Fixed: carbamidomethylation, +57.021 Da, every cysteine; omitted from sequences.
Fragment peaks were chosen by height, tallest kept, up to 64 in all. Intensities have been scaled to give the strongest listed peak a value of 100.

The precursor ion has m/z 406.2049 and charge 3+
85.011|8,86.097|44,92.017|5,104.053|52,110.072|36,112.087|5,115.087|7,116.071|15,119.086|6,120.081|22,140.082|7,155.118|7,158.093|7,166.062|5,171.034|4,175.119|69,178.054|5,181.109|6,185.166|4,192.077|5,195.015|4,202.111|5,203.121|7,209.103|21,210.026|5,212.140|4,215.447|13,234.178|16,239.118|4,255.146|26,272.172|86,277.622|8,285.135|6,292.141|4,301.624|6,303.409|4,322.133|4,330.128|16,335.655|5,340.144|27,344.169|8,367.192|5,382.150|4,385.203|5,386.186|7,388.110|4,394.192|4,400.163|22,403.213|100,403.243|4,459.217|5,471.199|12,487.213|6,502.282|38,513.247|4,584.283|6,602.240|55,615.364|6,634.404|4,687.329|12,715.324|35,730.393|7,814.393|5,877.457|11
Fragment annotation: immonium L/I (86.097), immonium M (104.053), immonium H (110.072), immonium R-NH3 (112.087), immonium F (120.081), y1-NH3+ (158.093), y1+ (175.119), internal AH-CO (181.109), y3++ (202.111), internal AH (209.103), y2-NH3+ (255.146), y2+ (272.172), internal HF (285.135), b5++ (301.624), b3-H2O+ (322.133), b3+ (340.144), y3-H2O+ (385.203), y3-NH3+ (386.186), internal HFD (400.163), y3+ (403.213), a4+ (459.217), internal AHFD (471.199), b4+ (487.213), y4+ (502.282), internal HFDL (513.247), b5+ (602.240), y5+ (615.364), a6+ (687.329), b6+ (715.324), y6+ (730.393), b7+ (814.393), y7+ (877.457)
Rank 1: MAHFDLVMPR
Confidence: 99%
Close rivals: none close
Modifications: none | Share of listed intensity explained: 78% | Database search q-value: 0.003 | Species: Candidatus Nitrospira | Neutral mass: 1215.593 Da | Cleavage: one end was not made by the enzyme | Stretches of unproven order: M1-H3

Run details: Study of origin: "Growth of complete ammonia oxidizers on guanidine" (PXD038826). The sample was obtained from Candidatus Nitrospira inopinata. The protease here was trypsin. Precursors were fragmented using HCD; instrument: Q Exactive HF.